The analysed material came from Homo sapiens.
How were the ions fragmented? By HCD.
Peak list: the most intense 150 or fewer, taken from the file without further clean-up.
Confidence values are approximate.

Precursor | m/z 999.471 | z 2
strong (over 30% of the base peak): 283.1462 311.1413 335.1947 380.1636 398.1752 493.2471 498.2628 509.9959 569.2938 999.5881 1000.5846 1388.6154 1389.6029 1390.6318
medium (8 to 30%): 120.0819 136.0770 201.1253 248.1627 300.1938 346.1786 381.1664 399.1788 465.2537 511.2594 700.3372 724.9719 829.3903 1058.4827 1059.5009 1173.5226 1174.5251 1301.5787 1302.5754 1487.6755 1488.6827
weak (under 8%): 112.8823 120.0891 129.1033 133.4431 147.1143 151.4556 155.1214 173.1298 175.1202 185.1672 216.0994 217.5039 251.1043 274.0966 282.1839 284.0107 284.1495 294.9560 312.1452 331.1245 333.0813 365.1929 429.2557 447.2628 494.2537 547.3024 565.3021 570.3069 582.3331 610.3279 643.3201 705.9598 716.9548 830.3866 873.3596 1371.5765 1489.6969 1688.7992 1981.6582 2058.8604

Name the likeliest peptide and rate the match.
FYSLVSQDTQEMAYSTK (99%)

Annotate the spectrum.
F immonium at 120.0819 | y1-H2O at 129.1033 | Y immonium at 136.0770 | y1 at 147.1143 | internal SL-CO at 173.1298 | internal SL at 201.1253 | internal SQ at 216.0994 | y2 at 248.1627 | internal YS at 251.1043 | internal SLV-H2O at 282.1839 | a2 at 283.1462 | a2 M+1 at 284.1495 | internal SLV at 300.1938 | b2 at 311.1413 | b2 M+1 at 312.1452 | y3 at 335.1947 | b3-H2O at 380.1636 | b3-H2O M+1 at 381.1664 | b3 at 398.1752 | b3 M+1 at 399.1788 | b4-H2O at 493.2471 | b4-H2O M+1 at 494.2537 | y4 at 498.2628 | b4 at 511.2594 | y5 at 569.2938 | a5 at 582.3331 | b5 at 610.3279 | y6 at 700.3372 | y7 at 829.3903 | y7 M+1 at 830.3866 | y9 at 1058.4827 | y10 at 1173.5226 | y10 M+1 at 1174.5251 | y11 at 1301.5787 | y11 M+1 at 1302.5754 | y12-NH3 at 1371.5765 | y12 at 1388.6154 | y13 at 1487.6755 | y13 M+1 at 1488.6827 | y13 M+2 at 1489.6969